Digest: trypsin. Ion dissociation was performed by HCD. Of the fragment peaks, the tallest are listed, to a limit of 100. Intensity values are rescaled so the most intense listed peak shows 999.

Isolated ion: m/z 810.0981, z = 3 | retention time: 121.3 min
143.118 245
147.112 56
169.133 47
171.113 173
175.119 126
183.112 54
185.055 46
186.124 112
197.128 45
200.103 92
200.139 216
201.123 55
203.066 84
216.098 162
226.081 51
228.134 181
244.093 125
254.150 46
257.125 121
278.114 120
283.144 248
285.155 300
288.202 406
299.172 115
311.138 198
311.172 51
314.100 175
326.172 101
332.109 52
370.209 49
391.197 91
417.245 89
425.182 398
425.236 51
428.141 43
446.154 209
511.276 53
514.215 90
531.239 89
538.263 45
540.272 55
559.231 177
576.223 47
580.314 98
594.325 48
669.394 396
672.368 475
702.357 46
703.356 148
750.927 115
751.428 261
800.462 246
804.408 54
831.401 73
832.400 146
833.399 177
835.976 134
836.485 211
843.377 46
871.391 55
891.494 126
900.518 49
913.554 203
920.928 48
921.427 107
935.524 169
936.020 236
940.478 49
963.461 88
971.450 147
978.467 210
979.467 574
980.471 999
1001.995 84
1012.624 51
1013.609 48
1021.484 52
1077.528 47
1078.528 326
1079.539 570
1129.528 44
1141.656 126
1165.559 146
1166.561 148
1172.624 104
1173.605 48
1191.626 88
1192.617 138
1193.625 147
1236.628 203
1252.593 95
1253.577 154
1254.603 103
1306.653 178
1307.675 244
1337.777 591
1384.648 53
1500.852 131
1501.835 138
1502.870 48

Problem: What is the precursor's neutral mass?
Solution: Neutral mass: 2427.272 Da; formula: (m/z − 1.00728) × 3.

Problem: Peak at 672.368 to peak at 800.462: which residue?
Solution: The match is lysine (K): gap 128.094, residue mass 128.095.

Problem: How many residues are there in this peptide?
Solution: Residues: 22.

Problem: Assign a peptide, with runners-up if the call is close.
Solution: DSENIAQGIYPVEVLKPETVAR - 99%

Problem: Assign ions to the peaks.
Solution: y1 (175.12), y6 (672.37), y7 (800.46), y8 (913.55), y9 (1012.62), y10 (1141.66), y12 (1337.78), y12^2+ (669.39), y13 (1500.85), y13^2+ (750.93), y15^2+ (835.98), y17^2+ (935.52), b2 (203.07), b3 (332.11), b4 (446.15), b5 (559.23), y16-17^2+ (891.49), b2-18 (185.06), b3-18 (314.10), b4-18 (428.14), a5 (531.24), AQG internal (257.13), NIA internal (299.17), PVE internal (326.17), IAQG internal (370.21), PVEV internal (425.24), y15^2+ isotope (836.49), y17^2+ isotope (936.02)

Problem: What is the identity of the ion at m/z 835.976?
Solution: The ion y15^2+ accounts for m/z 835.976: the last 15 residues (GIYPVEVLKPETVAR), charge 2+.